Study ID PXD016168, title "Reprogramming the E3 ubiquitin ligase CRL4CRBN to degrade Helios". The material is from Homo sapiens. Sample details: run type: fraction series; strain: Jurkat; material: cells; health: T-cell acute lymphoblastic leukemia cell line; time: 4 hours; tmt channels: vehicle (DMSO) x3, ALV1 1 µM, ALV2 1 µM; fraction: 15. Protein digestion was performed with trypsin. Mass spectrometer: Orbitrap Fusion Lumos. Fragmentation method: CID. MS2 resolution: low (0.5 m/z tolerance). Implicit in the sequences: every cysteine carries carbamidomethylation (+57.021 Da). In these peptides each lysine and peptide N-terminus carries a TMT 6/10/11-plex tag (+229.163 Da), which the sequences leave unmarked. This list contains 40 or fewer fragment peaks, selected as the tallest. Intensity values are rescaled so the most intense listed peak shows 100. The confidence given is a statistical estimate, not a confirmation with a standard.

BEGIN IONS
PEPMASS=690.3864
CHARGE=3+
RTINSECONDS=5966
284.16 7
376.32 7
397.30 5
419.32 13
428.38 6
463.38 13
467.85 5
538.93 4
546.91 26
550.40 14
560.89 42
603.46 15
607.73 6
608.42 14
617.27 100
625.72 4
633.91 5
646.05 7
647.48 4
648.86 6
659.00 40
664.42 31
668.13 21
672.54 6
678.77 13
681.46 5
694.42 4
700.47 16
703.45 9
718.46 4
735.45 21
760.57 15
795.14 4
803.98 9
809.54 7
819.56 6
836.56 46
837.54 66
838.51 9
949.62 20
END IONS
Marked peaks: 376.32 is y1, 463.38 is y2, 550.40 is y3, 664.42 is y4, 735.45 is y5, 836.56 is y6, 949.62 is y7, 700.47 is b4, 837.54 is b5, 467.85 is b6^2+, 560.89 is b7^2+, 668.13 is b9^2+, 703.45 is b10^2+, 760.57 is b11^2+, 803.98 is b12^2+, 647.48 is y4-NH3, 718.46 is y5-NH3, 659.00 is b9-H2O^2+, 694.42 is b10-H2O^2+, 795.14 is b12-H2O^2+, 809.54 is a5, 617.27 is b8^2+ or y9^2+, 838.51 is b5 M+1
Ranked matches:
  EVLEHPWITANSSK: 99%
Modifications: only the fixed ones
Chemical formula: C88[13C]8H151N21[15N]2O27
Calculated monoisotopic mass: 2068.1359 Da
Matched intensity: 77%
Protein's organism: Homo sapiens